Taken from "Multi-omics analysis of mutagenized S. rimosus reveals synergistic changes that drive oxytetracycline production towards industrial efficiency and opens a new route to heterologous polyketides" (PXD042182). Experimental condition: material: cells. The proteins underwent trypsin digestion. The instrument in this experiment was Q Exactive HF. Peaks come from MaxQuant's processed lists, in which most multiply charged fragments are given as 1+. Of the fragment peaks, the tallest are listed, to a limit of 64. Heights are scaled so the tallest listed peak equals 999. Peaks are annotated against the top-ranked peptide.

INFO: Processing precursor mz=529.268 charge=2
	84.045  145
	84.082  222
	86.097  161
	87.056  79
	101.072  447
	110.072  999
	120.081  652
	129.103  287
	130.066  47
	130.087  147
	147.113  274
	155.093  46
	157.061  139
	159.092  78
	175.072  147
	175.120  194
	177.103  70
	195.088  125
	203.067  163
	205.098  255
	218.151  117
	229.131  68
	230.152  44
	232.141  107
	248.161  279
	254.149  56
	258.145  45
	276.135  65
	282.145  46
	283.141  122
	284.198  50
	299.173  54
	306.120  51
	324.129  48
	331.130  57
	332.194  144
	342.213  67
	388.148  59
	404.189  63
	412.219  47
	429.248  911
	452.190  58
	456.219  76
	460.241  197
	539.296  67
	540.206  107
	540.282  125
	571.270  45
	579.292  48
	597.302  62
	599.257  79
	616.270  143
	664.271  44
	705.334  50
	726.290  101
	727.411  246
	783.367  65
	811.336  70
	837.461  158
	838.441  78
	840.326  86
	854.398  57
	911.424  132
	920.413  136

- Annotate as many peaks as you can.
  * 147.113 = y1 +K
* 332.194 = y3 +GQ
* 429.248 = y4 +P
* 727.411 = y7 +GLQ
* 203.067 = b2 +SD
* 331.130 = b3 +Q
* 388.148 = b4 +G
* 783.367 = b8
* 911.424 = b9 +Q
* 129.103 = y1-H2O
* 130.087 = y1-NH3
* 258.145 = y2-NH3
* 412.219 = y4-NH3
* 540.282 = y5-NH3
* 838.441 = y8-NH3
* 175.072 = a2
* 283.141 = internal QPG
* 299.173 = internal QGL
* 84.045 = immonium Q-NH3
* 84.082 = immonium K-NH3
* 86.097 = immonium L/I
* 101.072 = immonium Q

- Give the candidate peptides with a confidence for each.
  1. SDQGLQPGQK | 0.99

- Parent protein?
  Valine--tRNA ligase (valS, A0ABY3Z8G7), residues 751 to 760.

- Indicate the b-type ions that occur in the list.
  b2, b3, b4, b8 and b9.